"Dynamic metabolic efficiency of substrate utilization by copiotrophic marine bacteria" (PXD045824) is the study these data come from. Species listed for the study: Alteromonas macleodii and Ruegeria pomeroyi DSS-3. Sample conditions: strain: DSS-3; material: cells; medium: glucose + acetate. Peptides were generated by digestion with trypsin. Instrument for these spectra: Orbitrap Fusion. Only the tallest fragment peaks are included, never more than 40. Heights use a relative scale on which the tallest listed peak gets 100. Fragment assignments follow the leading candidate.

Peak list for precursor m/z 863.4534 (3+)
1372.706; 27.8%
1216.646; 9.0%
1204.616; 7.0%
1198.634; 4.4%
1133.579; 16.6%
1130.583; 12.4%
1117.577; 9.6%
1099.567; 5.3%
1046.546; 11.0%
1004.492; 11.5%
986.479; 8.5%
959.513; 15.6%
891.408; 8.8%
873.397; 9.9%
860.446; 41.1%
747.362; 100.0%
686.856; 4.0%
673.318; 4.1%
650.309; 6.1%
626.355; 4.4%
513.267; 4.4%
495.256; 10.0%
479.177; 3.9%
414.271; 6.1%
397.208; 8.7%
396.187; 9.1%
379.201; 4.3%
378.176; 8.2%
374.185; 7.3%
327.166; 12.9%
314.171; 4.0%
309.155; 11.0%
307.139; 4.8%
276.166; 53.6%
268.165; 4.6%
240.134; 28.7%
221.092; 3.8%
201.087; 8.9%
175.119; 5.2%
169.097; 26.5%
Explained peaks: 175.12: y1 +R | 276.17: y2 +T | 650.31: y6 | 747.36: y7 +P | 374.19: y7^2 | 860.45: y8 +L | 959.51: y9 +V | 1046.55: y10 +S | 1133.58: y11 +S | 1204.62: y12 +A | 1372.71: y14 +PA | 686.86: y14^2 | 201.09: b2 +EA | 314.17: b3 +L | 891.41: b8 | 1004.49: b9 +L | 1117.58: b10 +L | 1216.65: b11 +V | 397.21: b4-H2O | 873.40: b8-H2O | 986.48: b9-H2O | 1099.57: b10-H2O | 1198.63: b11-H2O | 169.10: int. PA | 240.13: int. PAA | 268.17: int. VPA | 327.17: int. PAAS | 479.18: int. TFDD | 513.27: int. PAASSV
Rank 1: EALTFDDVLLVPAASSVLPSTADTR (prob. 99%)
Modified residues: none
Elemental formula: C114H186N28O40
Bond coverage: 15 of 24
From protein: Inosine-5'-monophosphate dehydrogenase (guaB, Q5LRT5)
Stretches of unproven order: E1-A2, T4-V8, P12-A13, S20-D23